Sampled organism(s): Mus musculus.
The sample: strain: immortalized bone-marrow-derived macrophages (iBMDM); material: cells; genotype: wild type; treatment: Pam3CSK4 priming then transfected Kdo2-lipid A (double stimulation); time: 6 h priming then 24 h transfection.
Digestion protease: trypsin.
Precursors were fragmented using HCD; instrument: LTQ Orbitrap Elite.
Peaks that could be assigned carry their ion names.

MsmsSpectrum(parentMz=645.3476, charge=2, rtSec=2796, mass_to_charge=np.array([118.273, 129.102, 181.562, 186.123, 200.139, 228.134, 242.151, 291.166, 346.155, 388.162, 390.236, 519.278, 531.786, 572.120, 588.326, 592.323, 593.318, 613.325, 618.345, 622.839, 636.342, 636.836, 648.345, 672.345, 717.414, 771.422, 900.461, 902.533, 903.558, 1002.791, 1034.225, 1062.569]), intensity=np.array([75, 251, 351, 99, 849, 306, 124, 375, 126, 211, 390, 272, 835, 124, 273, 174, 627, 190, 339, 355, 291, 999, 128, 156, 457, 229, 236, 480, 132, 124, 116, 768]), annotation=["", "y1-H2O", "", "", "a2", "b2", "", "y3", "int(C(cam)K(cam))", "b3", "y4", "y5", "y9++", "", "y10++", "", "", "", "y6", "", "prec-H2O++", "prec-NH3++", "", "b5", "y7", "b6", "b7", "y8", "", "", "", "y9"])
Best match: NIC(cam)K(cam)VVEVGSK
Probability: 90%
Monoisotopic mass: 1288.6809 Da | Precursor error: -0.2 ppm | Share of listed intensity explained: 75% | Cleavages seen: 8 of 10 | Order taken from the database: G9-K11